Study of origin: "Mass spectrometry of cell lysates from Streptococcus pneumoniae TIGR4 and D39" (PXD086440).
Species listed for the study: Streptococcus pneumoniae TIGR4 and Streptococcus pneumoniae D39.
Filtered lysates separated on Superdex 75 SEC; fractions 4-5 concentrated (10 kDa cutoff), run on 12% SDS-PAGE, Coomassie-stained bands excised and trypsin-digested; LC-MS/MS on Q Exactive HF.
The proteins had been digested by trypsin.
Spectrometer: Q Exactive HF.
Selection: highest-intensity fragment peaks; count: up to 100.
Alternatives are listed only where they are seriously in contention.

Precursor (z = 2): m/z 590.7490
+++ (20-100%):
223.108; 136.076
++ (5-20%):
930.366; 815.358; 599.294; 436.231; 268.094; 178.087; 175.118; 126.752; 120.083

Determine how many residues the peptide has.
Number of residues: 9.

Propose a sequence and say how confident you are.
YSDSEYFNR
Certainty: 99%

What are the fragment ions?
120.083,immonium F
136.076,immonium Y
175.118,y1
223.108,a2
436.231,y3
599.294,y4
815.358,y6

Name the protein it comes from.
Cell shape-determining protein (SPD_1380, A0A0H2ZR55, Streptococcus pneumoniae), residues 217 to 225.

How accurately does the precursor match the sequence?
With a calculated m/z of 590.7489, the error comes to +0.2 ppm.